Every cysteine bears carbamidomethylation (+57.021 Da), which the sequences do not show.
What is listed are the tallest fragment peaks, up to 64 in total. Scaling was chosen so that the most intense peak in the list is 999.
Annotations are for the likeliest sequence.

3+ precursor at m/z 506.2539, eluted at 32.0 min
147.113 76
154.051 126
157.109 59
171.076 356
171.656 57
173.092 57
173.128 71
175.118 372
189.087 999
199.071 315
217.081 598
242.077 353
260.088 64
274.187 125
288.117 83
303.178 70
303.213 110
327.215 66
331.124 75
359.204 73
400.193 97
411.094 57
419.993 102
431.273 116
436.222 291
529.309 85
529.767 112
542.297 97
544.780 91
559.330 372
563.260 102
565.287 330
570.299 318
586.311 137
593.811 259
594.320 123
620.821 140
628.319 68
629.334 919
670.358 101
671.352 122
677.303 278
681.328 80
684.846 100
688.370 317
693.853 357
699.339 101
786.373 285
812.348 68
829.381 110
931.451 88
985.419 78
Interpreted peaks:
y1 +K 147.113
y5 629.334
y10++ 529.767
y11++ +L 586.311
b2 +SE 217.081
y6-NH3 699.339
y7-NH3 786.373
b2-H2O 199.071
a2 189.087
Best match: SEELAALSSQQPEK
Estimated probability: 45%
Other contenders: anything else (55%)
Measured neutral mass: 1515.740 Da

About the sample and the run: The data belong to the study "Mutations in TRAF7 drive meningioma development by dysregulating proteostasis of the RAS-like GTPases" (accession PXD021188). Organism(s): Homo sapiens. Digestion protease: trypsin. MS/MS acquired on Q Exactive HF.